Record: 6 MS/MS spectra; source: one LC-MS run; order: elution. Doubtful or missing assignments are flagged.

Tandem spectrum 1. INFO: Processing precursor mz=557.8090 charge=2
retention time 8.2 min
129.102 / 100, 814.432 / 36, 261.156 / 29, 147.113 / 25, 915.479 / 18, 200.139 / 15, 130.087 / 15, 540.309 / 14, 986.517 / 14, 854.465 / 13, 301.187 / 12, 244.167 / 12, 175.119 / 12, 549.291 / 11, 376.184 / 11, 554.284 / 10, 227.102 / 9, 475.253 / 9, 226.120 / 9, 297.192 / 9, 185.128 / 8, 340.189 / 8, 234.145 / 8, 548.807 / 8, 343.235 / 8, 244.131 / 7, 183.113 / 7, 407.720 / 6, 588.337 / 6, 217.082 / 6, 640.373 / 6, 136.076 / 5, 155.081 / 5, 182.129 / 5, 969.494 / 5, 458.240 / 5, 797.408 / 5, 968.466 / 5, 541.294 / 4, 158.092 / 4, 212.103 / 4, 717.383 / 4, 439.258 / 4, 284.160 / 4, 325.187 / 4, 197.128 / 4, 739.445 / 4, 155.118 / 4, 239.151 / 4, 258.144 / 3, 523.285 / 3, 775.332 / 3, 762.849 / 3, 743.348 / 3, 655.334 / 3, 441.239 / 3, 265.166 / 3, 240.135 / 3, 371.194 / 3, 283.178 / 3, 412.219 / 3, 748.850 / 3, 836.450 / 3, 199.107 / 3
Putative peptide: KATPEIVDNK
Certainty: very high
Other possibilities: none found
Monoisotopic mass: 1113.6030 Da
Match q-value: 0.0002
Explained peaks: [(129.102, "y1-H2O"), (814.432, "y7"), (261.156, "y2"), (147.113, "y1"), (915.479, "y8"), (200.139, "b2"), (130.087, "y1-NH3"), (986.517, "y9"), (854.465, "b8"), (301.187, "b3"), (549.291, "prec-NH3++"), (376.184, "y3"), (554.284, "internal PEIVD"), (227.102, "internal PE"), (475.253, "y4"), (340.189, "internal PEI"), (548.807, "prec-H2O++"), (244.131, "y2-NH3"), (183.113, "b2-NH3"), (407.720, "y7++"), (588.337, "y5"), (640.373, "b6"), (182.129, "b2-H2O"), (969.494, "y9-NH3"), (458.240, "y8++"), (797.408, "y7-NH3"), (717.383, "y6"), (439.258, "internal PEIV"), (284.160, "b3-NH3"), (283.178, "b3-H2O"), (836.450, "b8-H2O"), (199.107, "internal TP")]

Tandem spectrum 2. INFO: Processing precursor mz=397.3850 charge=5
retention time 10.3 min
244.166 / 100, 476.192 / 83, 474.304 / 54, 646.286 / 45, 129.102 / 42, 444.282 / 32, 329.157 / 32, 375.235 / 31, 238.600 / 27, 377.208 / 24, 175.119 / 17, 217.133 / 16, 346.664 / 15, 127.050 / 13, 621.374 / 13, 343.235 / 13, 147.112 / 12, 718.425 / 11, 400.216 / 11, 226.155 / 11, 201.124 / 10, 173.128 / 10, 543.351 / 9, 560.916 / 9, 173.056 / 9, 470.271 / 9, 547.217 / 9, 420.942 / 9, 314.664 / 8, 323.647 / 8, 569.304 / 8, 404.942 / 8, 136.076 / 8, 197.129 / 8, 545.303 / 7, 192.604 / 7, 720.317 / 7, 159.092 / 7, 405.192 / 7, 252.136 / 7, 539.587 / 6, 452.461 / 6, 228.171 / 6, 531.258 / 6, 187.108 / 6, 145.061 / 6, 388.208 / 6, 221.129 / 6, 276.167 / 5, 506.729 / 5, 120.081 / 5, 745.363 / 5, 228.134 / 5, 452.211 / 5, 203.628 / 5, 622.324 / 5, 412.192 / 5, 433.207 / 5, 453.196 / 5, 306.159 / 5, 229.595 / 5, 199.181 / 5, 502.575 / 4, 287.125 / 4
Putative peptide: IGDQWDKQHDLGHM(+15.99)MR
Certainty: moderate
Other possibilities: IGDQWDKQHDLGHMM(+15.99)R, very low
Too few site-determining ions to place the modification firmly.
Explained peaks under the best match: [(175.119, "y1"), (159.092, "Imm-W"), (506.729, "y8++"), (453.196, "y3"), (306.159, "y2")]

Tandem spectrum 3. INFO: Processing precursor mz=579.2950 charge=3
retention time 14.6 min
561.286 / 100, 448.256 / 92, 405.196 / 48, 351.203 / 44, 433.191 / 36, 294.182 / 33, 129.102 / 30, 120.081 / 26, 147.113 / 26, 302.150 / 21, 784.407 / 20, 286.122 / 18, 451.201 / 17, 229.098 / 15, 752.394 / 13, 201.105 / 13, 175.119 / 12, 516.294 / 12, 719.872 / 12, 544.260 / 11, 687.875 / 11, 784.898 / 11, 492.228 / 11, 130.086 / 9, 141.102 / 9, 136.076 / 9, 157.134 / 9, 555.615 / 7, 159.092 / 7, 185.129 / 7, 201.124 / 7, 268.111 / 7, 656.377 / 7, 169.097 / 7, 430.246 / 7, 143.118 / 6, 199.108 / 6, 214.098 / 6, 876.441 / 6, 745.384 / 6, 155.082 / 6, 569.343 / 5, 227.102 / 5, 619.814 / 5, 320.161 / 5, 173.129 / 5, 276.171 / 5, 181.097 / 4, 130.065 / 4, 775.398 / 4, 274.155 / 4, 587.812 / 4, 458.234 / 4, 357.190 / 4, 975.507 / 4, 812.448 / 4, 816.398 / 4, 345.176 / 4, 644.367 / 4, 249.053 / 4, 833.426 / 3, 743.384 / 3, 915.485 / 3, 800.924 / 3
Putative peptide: APESLFLLEEM(+15.99)RER
Certainty: moderate
Other possibilities: none found
Explained peaks: [(120.081, "Imm-F"), (175.119, "y1"), (719.872, "y11++"), (687.875, "y11-CH4SO++"), (141.102, "a2"), (555.615, "y13+++"), (169.097, "b2"), (619.814, "y9++"), (587.812, "y9-CH4SO++")]

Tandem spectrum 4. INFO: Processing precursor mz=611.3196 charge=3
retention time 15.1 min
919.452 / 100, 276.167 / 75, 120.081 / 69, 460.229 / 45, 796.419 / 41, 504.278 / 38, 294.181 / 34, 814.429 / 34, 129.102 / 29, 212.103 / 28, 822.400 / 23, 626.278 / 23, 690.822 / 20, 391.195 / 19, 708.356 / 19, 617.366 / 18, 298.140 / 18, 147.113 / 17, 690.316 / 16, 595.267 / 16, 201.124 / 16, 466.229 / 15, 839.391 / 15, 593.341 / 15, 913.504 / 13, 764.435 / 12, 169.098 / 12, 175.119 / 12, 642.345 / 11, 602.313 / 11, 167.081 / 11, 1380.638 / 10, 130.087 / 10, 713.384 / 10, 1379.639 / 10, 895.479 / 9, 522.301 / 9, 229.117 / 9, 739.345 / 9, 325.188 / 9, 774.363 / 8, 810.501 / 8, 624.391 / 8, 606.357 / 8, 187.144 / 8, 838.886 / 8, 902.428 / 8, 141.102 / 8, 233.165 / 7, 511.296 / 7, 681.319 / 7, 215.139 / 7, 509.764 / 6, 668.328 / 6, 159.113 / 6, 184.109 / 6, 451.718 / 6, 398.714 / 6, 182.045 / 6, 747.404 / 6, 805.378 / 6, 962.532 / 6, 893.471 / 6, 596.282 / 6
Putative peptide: VKGELDATVPNLEGDFK
Certainty: very high
Other possibilities: none found
Monoisotopic mass: 1830.9363 Da
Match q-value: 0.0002
Explained peaks: [(919.452, "y8"), (120.081, "Imm-F"), (460.229, "y8++"), (796.419, "b8-H2O"), (294.181, "y2"), (814.429, "b8"), (129.102, "y1-H2O"), (212.103, "internal PN"), (822.400, "y7"), (626.278, "internal PNLEGD"), (391.195, "y3-H2O"), (708.356, "y6"), (298.140, "y5++"), (147.113, "y1"), (595.267, "y5"), (201.124, "internal TV"), (466.229, "y4"), (913.504, "b9"), (642.345, "b6"), (130.087, "y1-NH3"), (713.384, "b7"), (229.117, "internal LD"), (325.188, "internal PNL"), (902.428, "y8-NH3"), (509.764, "y9++"), (184.109, "internal PN-CO"), (451.718, "y8-NH3++"), (398.714, "b8-H2O++"), (805.378, "y7-NH3")]
Likely also present: VSGQGLHEGHTFEPAEFIIDTR/4 at m/z 610.80, with y1 175.119, y2 276.167, y4 504.278, y5 617.366, y6 764.435, y7 893.471, b13 1379.639

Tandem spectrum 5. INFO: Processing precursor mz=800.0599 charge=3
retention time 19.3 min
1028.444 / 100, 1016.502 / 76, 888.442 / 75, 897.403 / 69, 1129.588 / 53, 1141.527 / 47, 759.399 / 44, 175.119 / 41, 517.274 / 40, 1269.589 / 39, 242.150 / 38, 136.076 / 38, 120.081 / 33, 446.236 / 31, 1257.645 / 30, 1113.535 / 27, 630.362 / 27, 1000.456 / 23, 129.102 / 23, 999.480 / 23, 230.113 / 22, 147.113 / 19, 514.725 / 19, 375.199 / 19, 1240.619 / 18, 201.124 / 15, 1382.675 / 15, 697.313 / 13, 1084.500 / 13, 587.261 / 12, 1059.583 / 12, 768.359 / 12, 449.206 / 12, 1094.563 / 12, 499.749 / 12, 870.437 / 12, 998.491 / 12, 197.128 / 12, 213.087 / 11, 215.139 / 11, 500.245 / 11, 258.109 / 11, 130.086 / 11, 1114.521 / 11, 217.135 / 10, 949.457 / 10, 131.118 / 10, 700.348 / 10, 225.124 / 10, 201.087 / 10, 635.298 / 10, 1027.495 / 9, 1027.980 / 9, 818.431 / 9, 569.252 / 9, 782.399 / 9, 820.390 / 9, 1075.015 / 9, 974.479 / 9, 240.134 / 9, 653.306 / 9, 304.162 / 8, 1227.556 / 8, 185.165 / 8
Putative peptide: (-17.03)-QQLDELNWSTALAEGERDALR
Certainty: high
Other possibilities: none found
Monoisotopic mass: 2397.1561 Da
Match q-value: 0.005
Explained peaks: [(1016.502, "y9"), (1129.588, "y10"), (759.399, "y6"), (175.119, "y1"), (1269.589, "b11"), (630.362, "y5"), (999.480, "y9-NH3"), (1382.675, "b12"), (499.749, "y9-H2O++"), (998.491, "y9-H2O"), (500.245, "y9-NH3++"), (258.109, "internal AEG")]

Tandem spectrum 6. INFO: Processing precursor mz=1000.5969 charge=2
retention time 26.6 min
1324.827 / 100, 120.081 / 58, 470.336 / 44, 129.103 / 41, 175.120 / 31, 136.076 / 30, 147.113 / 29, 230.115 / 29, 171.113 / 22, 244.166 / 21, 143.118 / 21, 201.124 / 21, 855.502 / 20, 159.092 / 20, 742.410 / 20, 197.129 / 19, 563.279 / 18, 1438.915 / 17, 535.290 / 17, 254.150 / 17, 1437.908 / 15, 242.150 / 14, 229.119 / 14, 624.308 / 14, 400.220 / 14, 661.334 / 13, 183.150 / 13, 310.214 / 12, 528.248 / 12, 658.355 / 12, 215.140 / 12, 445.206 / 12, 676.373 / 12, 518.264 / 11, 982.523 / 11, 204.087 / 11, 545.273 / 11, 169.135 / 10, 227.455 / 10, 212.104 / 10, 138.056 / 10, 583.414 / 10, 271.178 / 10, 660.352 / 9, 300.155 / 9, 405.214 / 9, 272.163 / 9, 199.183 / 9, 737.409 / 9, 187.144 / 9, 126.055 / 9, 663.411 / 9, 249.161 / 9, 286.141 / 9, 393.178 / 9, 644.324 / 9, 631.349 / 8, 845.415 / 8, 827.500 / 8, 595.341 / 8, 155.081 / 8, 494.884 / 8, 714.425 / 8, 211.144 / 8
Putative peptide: GLTQYIPVLVDAFLPLLK
Certainty: high
Other possibilities: none found
Monoisotopic mass: 1999.1758 Da
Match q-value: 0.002
Explained peaks: [(1324.827, "y12"), (120.081, "Imm-F"), (470.336, "y4"), (129.103, "y1-H2O"), (136.076, "Imm-Y"), (147.113, "y1"), (230.115, "internal TQ"), (171.113, "b2"), (244.166, "a3"), (143.118, "a2"), (197.129, "internal PV"), (563.279, "b5"), (1438.915, "y13 M+1"), (535.290, "a5"), (254.150, "b3-H2O"), (1437.908, "y13"), (400.220, "b4"), (183.150, "internal IP-CO"), (310.214, "internal IPV"), (658.355, "b6-H2O"), (215.140, "internal LT"), (676.373, "b6"), (545.273, "b5-H2O"), (169.135, "internal PV-CO"), (212.104, "internal TQ-H2O"), (583.414, "y5"), (405.214, "internal QYI"), (272.163, "b3"), (187.144, "internal LT-CO"), (286.141, "internal VDA"), (393.178, "internal TQY"), (211.144, "internal IP")]

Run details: Sample conditions: strain: H9c2. The sample was digested using trypsin. The fragmentation method was HCD.